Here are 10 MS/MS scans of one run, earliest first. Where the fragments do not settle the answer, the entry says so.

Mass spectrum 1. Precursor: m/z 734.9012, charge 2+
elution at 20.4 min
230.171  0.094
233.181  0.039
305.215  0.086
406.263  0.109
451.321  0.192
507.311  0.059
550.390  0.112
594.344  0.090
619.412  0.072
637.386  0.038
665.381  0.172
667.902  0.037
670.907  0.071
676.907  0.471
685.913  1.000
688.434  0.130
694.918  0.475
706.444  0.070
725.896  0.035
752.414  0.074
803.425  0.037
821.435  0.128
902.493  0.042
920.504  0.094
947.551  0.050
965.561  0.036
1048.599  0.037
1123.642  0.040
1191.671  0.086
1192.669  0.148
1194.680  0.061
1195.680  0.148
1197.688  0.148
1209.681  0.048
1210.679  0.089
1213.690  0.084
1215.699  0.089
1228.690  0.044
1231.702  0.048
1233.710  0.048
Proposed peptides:
1) (+304.21)-TTSASS(+79.97)VK(+304.21) (confidence 0.98)
Matched intensity: 48%
Fragment ions: {"451.321": "y1", "550.390": "y2", "406.263": "b1", "507.311": "b2", "594.344": "b3", "665.381": "b4", "752.414": "b5", "619.412": "y3-H3PO4", "706.444": "y4-H3PO4", "965.561": "y7-H3PO4", "821.435": "b6-H3PO4", "920.504": "b7-H3PO4", "637.386": "a4", "685.913": "precursor-H3PO4++", "725.896": "precursor-H2O++", "305.215": "tag ion"}

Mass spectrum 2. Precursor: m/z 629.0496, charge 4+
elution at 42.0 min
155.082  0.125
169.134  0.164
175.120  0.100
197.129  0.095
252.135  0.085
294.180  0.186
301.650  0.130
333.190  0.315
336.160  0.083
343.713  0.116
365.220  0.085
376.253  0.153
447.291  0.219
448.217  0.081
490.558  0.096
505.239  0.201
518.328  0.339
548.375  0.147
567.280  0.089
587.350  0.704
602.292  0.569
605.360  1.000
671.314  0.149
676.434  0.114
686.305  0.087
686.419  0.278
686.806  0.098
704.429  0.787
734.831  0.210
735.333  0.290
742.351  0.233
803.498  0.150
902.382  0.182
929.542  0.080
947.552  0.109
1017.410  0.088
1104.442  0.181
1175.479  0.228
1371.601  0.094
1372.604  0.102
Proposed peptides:
1) (+304.21)-AAASVVSGPPVASDC(+57.02)AS(+79.97)PGDSAR (confidence 0.99)
Matched intensity: 96%
Fragment ions: {"175.120": "y1", "333.190": "y3", "448.217": "y4", "505.239": "y5", "602.292": "y6", "301.650": "y6++", "376.253": "b1", "447.291": "b2", "518.328": "b3", "605.360": "b4", "704.429": "b5", "803.498": "b6", "947.552": "b8", "671.314": "y7-H3PO4", "336.160": "y7-H3PO4++", "742.351": "y8-H3PO4", "902.382": "y9-H3PO4", "1017.410": "y10-H3PO4", "1104.442": "y11-H3PO4", "1175.479": "y12-H3PO4", "1371.601": "y14-H3PO4", "686.305": "y14-H3PO4++", "734.831": "y15-H3PO4++", "587.350": "b4-H2O", "686.419": "b5-H2O", "929.542": "b8-H2O", "676.434": "a5", "155.082": "int. GP", "169.134": "int. PV-CO", "197.129": "int. PV", "252.135": "int. GPP", "294.180": "int. PPV", "365.220": "int. PPVA", "567.280": "int. PPVASD", "686.806": "y14-H3PO4++ 13C", "735.333": "y15-H3PO4++ 13C", "1372.604": "y14-H3PO4 13C"}

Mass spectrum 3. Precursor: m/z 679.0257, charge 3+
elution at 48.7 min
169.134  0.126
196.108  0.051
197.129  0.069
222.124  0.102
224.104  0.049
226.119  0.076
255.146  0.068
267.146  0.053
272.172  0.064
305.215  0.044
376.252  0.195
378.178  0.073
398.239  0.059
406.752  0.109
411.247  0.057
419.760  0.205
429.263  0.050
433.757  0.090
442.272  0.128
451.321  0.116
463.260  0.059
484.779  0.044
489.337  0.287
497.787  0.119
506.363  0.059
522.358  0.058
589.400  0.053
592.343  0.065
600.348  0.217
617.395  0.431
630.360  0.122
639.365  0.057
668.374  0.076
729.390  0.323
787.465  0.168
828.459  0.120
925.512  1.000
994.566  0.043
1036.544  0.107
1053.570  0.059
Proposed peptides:
1) (+304.21)-ALQTS(+79.97)PQPVEGTGLPR (confidence 0.85)
2) (+304.21)-ALQT(+79.97)SPQPVEGTGLPR (confidence 0.10)
Matched intensity: 66%
Fragment ions (first sequence): {"272.172": "y2", "600.348": "y6", "729.390": "y7", "828.459": "y8", "925.512": "y9", "463.260": "y9++", "1053.570": "y10", "376.252": "b1", "489.337": "b2", "617.395": "b3", "255.146": "y2-NH3", "1036.544": "y10-NH3", "787.465": "b5-H3PO4", "589.400": "a3", "169.134": "int. PV-CO", "197.129": "int. PV", "226.119": "int. PQ", "305.215": "tag ion"}

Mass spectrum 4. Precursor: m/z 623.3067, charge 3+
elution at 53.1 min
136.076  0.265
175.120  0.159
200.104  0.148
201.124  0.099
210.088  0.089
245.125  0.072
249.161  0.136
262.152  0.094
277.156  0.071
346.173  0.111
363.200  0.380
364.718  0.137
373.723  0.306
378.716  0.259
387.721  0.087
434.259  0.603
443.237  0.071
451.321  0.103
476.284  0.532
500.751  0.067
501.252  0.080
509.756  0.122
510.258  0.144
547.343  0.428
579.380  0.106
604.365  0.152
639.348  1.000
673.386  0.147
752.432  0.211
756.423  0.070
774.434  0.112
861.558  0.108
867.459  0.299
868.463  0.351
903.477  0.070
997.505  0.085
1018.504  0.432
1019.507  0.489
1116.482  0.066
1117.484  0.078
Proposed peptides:
1) (+304.21)-ELGS(+79.97)TEDIYITSR (confidence 0.75)
2) (+304.21)-ELGST(+79.97)EDIYITSR (confidence 0.20)
Fragment ions (first sequence): {"175.120": "y1", "262.152": "y2", "363.200": "y3", "476.284": "y4", "639.348": "y5", "752.432": "y6", "867.459": "y7", "434.259": "b1", "547.343": "b2", "604.365": "b3", "1116.482": "b7", "245.125": "y2-NH3", "346.173": "y3-NH3", "673.386": "b4-H3PO4", "774.434": "b5-H3PO4", "903.477": "b6-H3PO4", "1018.504": "b7-H3PO4", "249.161": "int. IY-CO", "277.156": "int. IY", "136.076": "imm Y", "1019.507": "b7-H3PO4 13C", "1117.484": "b7 13C"}

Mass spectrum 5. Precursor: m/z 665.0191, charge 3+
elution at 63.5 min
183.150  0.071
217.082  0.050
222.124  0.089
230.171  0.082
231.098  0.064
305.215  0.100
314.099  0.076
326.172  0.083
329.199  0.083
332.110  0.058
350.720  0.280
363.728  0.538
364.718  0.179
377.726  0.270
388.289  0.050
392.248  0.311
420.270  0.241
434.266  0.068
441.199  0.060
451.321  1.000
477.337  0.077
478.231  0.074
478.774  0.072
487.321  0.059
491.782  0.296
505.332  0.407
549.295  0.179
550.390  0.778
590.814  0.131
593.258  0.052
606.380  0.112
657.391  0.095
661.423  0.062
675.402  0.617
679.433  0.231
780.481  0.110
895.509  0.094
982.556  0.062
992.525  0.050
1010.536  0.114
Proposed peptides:
1) (+304.21)-SLTS(+79.97)PLDDTEVK(+304.21) (confidence 0.99)
Matched intensity: 61%
Fragment ions: {"451.321": "y1", "550.390": "y2", "679.433": "y3", "780.481": "y4", "895.509": "y5", "1010.536": "y6", "392.248": "b1", "505.332": "b2", "606.380": "b3", "661.423": "y3-H2O", "992.525": "y6-H2O", "487.321": "b2-H2O", "675.402": "b4-H3PO4", "477.337": "a2", "217.082": "int. DT", "231.098": "int. TE", "314.099": "int. DDT-H2O", "326.172": "int. PLD", "332.110": "int. DDT", "441.199": "int. PLDD", "305.215": "tag ion"}

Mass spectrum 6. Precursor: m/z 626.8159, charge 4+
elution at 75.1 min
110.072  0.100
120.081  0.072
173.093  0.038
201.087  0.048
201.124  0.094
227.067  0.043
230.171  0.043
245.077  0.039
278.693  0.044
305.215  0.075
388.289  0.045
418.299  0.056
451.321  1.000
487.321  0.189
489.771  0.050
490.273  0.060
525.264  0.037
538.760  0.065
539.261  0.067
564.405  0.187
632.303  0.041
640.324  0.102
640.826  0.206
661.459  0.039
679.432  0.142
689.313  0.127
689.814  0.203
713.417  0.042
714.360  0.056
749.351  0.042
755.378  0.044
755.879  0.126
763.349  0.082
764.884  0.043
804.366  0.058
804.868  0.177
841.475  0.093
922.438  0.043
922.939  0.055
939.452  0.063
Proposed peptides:
1) (+304.21)-IS(+79.97)PEQHWDFTAEDLK(+304.21) (confidence 0.99)
Matched intensity: 71%
Fragment ions: {"451.321": "y1", "564.405": "y2", "679.432": "y3", "418.299": "b1", "939.452": "b5", "538.760": "b6++", "689.313": "b8++", "487.321": "b2-H3PO4", "713.417": "b4-H3PO4", "841.475": "b5-H3PO4", "489.771": "b6-H3PO4++", "640.324": "b8-H3PO4++", "804.366": "b10-H2O++", "173.093": "int. TA", "201.087": "int. AE", "227.067": "int. ED-H2O", "245.077": "int. ED", "110.072": "imm H", "120.081": "imm F", "305.215": "tag ion", "490.273": "b6-H3PO4++ 13C", "539.261": "b6++ 13C", "689.814": "b8++ 13C"}

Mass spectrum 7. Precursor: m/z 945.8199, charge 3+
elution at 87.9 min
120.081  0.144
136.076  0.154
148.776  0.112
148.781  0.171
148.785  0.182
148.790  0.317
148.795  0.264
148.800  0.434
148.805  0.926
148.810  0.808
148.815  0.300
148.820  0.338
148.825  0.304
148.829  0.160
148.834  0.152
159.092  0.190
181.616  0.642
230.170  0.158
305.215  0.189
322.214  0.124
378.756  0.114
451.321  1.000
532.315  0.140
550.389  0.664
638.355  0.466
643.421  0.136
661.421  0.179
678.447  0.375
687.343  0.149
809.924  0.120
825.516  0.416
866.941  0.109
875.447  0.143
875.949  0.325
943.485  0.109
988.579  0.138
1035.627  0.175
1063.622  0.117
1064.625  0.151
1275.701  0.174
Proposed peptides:
1) (+304.21)-RLS(+79.97)LGSYPDWSSNYFQVK(+304.21) (confidence 0.99)
Matched intensity: 46%
Fragment ions: {"451.321": "y1", "550.389": "y2", "678.447": "y3", "825.516": "y4", "988.579": "y5", "687.343": "b9++", "661.421": "y3-NH3", "643.421": "b3-H3PO4", "322.214": "b3-H3PO4++", "378.756": "b4-H3PO4++", "1063.622": "b7-H3PO4", "532.315": "b7-H3PO4++", "1275.701": "b9-H3PO4", "638.355": "b9-H3PO4++", "875.447": "b13-H3PO4++", "120.081": "imm F", "136.076": "imm Y", "159.092": "imm W", "305.215": "tag ion", "1064.625": "b7-H3PO4 13C"}

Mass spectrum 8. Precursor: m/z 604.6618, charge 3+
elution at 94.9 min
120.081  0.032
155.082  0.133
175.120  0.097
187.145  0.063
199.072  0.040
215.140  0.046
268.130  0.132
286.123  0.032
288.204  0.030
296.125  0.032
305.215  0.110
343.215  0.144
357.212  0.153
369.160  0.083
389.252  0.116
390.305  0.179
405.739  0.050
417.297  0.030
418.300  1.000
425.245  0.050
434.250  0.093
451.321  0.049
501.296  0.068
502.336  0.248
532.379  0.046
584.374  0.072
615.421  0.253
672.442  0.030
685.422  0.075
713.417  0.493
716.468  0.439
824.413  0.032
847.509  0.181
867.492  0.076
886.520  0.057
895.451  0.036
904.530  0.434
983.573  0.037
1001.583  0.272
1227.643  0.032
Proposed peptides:
1) (+304.21)-LPS(+79.97)EPGMTLLTIR (confidence 0.99)
Matched intensity: 80%
Fragment ions: {"175.120": "y1", "288.204": "y2", "389.252": "y3", "502.336": "y4", "615.421": "y5", "716.468": "y6", "847.509": "y7", "904.530": "y8", "1001.583": "y9", "501.296": "y9++", "418.300": "b1", "886.520": "y8-H2O", "983.573": "y9-H2O", "584.374": "b3-H3PO4", "713.417": "b4-H3PO4", "867.492": "b6-H3PO4", "390.305": "a1", "155.082": "int. PG", "187.145": "int. TL-CO", "215.140": "int. TL", "286.123": "int. PGM", "305.215": "tag ion"}

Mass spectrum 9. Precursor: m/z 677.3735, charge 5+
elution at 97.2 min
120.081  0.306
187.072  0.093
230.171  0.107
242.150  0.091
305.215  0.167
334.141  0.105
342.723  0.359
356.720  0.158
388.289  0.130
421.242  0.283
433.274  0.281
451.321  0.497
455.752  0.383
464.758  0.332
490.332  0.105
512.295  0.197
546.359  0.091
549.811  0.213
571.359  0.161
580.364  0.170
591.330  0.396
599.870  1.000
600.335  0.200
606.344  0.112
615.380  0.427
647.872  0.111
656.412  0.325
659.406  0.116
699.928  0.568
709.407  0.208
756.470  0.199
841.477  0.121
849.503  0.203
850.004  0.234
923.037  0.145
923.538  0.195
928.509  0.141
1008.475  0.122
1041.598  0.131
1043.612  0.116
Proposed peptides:
1) (+304.21)-QLS(+79.97)PESLGTLQFGELSLGK(+304.21)EEK(+304.21) (confidence 0.99)
Matched intensity: 67%
Fragment ions: {"451.321": "y1", "580.364": "y2", "709.407": "y3", "571.359": "y4++", "599.870": "y5++", "656.412": "y6++", "699.928": "y7++", "756.470": "y8++", "849.503": "y10++", "923.037": "y11++", "1043.612": "y13++", "433.274": "b1", "546.359": "b2", "615.380": "b3-H3PO4", "841.477": "b5-H3PO4", "928.509": "b6-H3PO4", "1008.475": "b6-H2O", "1041.598": "b7-H3PO4", "187.072": "int. GE", "242.150": "int. LQ", "334.141": "int. FGE", "490.332": "int. GK(+304.21)", "120.081": "imm F", "305.215": "tag ion", "850.004": "y10++ 13C", "923.538": "y11++ 13C"}

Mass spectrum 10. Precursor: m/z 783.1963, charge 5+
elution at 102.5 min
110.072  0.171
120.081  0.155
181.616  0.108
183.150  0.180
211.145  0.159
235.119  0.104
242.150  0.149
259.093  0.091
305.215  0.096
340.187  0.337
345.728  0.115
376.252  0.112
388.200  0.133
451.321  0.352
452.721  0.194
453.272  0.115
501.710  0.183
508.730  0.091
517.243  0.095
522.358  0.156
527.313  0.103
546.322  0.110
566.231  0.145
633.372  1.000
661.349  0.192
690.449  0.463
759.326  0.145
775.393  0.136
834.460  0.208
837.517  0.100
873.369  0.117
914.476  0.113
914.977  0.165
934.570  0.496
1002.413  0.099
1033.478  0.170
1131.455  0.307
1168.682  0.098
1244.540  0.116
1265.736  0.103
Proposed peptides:
1) (+304.21)-AS(+79.97)TDNEELLQFPLELC(+57.02)SDSLPPHPFPAAK(+304.21) (confidence 0.70)
2) (+304.21)-AST(+79.97)DNEELLQFPLELC(+57.02)SDSLPPHPFPAAK(+304.21) (confidence 0.25)
Fragment ions (first sequence): {"451.321": "y1", "522.358": "y2", "690.449": "y4", "345.728": "y4++", "837.517": "y5", "934.570": "y6", "1168.682": "y8", "1265.736": "y9", "633.372": "y9++", "834.460": "y13++", "914.476": "y14++", "376.252": "b1", "759.326": "b4", "873.369": "b5", "1002.413": "b6", "1131.455": "b7", "1244.540": "b8", "546.322": "b3-H3PO4", "661.349": "b4-H3PO4", "775.393": "b5-H3PO4", "1033.478": "b7-H3PO4", "183.150": "int. PL-CO", "211.145": "int. PL", "235.119": "int. PH", "242.150": "int. LQ", "259.093": "int. EE", "340.187": "int. PLE", "453.272": "int. PLEL", "110.072": "imm H", "120.081": "imm F", "305.215": "tag ion", "914.977": "y14++ 13C"}

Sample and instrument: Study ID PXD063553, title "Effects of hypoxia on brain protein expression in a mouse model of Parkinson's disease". Organism of origin: Mus musculus. The study tests whether chronic continuous hypoxia (11% oxygen) prevents neurodegeneration in a mouse Parkinson's disease model made by intrastriatal injection of alpha-synuclein preformed fibrils, with alpha-synuclein monomer as the control. Substantia nigra proteomes and phosphoproteomes from four groups (monomer or fibril injection, each under normoxia or hypoxia) were quantified by TMTpro multiplexing. Recorded for this sample: strain: C57BL/6J; material: substantia nigra; extract: phosphopeptide enrichment (Fe-NTA); method: TMTpro multiplex, Orbitrap LC-MS/MS; mixed conditions: alpha-synuclein monomer or preformed fibril injection, normoxia (21% oxygen) or hypoxia (11% oxygen). Proteins were digested with trypsin. The experiment used HCD for fragmentation.